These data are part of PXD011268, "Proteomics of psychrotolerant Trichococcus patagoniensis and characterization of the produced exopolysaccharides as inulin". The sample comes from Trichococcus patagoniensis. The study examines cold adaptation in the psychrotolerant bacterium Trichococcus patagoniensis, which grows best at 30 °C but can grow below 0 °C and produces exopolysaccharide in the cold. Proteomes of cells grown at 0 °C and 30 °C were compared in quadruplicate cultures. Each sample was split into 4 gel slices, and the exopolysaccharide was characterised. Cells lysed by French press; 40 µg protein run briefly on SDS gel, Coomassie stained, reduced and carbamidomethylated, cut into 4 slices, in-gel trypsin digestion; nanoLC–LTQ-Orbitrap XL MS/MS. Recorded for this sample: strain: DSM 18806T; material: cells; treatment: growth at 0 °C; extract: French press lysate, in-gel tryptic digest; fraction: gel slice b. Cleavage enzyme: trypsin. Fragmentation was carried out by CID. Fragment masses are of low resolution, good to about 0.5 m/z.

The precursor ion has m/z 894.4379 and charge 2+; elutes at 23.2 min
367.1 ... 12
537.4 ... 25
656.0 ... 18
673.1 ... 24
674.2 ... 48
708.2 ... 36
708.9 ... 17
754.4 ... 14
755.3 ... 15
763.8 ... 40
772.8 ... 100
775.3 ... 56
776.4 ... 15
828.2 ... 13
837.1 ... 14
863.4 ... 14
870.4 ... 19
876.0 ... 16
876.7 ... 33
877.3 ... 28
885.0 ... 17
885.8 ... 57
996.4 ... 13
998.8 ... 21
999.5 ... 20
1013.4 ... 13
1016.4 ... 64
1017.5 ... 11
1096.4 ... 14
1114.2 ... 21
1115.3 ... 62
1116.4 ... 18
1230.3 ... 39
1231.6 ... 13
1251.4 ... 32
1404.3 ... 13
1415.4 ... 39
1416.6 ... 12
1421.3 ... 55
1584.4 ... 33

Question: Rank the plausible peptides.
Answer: NEEGQDVQLTHGLYGK [confident]

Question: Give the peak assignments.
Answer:
ion	m/z
y(14)++	772.8
y(9)+	1016.4
y(10)+	1115.3
y(7)+	775.3
b(13)+	1421.3
y(6)+	674.2
y(11)+	1230.3
y(13)+	1415.4
y(13)++	708.2
b(14)+	1584.4
b(11)+	1251.4
y(5)+	537.4
b(6)+	673.1
b(10)+	1114.2
y(9)-NH3+	999.5
y(8)-H2O+	870.4
y(10)+ isotope	1116.4
b(6)-NH3+	656.0
b(7)-NH3+	755.3
y(7)+ isotope	776.4
b(10)-H2O+	1096.4
y(15)++	837.1
b(9)+	1013.4
b(9)-NH3+	996.4
y(3)+	367.1
y(13)+ isotope	1416.6
y(9)+ isotope	1017.5

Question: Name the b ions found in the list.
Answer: b6, b9, b10, b11, b13 and b14.

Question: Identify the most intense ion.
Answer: The m/z 772.8 peak is y(14)++, meaning the last 14 residues (EGQDVQLTHGLYGK), charge 2+.

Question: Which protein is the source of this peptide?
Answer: Oligopeptidase F (C8U37_10175, A0A2T5IR12), residues 191 to 206.

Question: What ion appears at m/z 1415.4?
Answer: It is y(13)+ at m/z 1415.4: the last 13 residues (GQDVQLTHGLYGK), charge 1+.